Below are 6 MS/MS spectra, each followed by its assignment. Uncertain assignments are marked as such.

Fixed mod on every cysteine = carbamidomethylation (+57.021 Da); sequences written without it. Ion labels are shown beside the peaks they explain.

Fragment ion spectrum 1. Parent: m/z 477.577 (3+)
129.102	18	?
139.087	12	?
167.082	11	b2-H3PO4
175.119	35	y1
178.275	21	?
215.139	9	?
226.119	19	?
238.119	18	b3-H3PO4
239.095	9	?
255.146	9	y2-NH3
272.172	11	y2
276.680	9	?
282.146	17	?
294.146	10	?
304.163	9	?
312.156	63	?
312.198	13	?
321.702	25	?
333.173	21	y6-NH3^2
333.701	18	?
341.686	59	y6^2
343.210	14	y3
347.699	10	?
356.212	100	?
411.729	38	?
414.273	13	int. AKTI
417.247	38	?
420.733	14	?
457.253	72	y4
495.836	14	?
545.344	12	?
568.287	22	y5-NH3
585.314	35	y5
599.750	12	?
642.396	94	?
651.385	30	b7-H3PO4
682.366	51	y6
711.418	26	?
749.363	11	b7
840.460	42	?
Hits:
1) S(ph)PAKTIAPQNAPR (0.98)
PTMs: phosphorylation on S1 | Theoretical neutral mass: 1429.7079 Da | Residues the ladder does not order: S1-A7

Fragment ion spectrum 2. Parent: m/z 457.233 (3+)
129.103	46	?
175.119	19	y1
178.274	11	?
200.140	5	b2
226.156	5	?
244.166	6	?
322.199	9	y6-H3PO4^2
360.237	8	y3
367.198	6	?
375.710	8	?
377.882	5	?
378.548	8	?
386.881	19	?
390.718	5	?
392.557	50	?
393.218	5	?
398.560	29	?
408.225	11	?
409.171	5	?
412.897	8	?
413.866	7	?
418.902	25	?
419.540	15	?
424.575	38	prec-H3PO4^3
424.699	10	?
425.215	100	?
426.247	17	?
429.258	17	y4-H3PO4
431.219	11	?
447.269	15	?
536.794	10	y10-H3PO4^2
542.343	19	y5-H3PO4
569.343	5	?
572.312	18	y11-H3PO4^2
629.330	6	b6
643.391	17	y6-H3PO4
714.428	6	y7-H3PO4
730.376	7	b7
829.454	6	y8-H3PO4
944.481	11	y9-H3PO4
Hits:
1) KAKDDATLS(ph)GKR (0.95)
PTMs: phosphorylation on S9 | Theoretical neutral mass: 1368.6762 Da | Residues the ladder does not order: K1-A2, K3-A6, L8-S9, G10-K11

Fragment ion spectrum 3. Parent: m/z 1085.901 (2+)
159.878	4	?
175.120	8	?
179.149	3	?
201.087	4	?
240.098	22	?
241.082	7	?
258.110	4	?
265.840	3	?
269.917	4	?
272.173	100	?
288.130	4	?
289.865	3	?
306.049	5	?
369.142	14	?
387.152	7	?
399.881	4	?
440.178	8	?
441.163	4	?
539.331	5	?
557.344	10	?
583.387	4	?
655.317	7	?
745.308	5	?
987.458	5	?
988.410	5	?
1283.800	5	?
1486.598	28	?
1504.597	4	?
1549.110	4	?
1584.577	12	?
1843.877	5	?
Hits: unassigned

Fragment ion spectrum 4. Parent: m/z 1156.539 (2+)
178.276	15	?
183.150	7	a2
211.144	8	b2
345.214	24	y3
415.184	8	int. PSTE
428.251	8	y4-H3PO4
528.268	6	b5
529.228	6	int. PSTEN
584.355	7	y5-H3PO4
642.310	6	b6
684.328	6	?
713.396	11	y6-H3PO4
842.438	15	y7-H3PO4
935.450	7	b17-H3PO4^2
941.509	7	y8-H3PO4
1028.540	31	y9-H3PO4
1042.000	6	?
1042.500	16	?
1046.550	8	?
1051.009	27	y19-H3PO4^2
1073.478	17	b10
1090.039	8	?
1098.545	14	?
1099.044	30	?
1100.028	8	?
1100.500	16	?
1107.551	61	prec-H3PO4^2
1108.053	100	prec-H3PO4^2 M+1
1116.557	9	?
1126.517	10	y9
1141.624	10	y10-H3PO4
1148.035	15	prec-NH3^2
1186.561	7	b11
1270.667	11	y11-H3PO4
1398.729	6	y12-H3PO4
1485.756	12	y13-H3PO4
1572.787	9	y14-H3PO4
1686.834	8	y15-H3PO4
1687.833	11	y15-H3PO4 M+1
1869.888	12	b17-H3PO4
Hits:
1) IPSTENSSQEISVEERT(ph)PTK (0.98)
PTMs: phosphorylation on T17 | Theoretical neutral mass: 2311.0581 Da | Residues the ladder does not order: I1-P2, S3-E5, S7-E10, S12-T17, P18-K20

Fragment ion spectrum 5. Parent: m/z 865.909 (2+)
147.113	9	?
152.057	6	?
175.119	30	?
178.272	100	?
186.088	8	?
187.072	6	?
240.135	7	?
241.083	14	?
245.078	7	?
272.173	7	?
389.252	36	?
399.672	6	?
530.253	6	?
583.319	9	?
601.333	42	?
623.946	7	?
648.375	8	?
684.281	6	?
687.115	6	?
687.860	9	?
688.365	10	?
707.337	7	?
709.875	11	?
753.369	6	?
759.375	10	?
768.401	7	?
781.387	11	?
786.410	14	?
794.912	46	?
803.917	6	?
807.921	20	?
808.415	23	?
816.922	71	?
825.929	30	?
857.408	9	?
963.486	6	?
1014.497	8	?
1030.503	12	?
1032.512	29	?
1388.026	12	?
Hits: unassigned

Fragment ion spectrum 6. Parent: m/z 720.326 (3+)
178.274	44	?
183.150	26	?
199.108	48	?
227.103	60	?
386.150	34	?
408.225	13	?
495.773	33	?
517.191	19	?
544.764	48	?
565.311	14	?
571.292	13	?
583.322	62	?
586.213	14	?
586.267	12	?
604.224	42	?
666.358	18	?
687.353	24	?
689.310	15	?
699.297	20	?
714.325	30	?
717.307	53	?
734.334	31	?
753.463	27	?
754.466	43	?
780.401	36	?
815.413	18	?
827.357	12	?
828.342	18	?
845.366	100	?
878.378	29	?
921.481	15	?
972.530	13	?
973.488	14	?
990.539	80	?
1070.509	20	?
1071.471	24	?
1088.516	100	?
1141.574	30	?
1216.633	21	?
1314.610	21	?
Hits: not identified

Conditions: Species in the dataset: Saccharomyces cerevisiae and Homo sapiens. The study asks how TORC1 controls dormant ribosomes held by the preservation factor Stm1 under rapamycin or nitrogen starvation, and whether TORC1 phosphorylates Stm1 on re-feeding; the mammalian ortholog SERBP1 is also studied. The spectra were recorded on Orbitrap Fusion Lumos.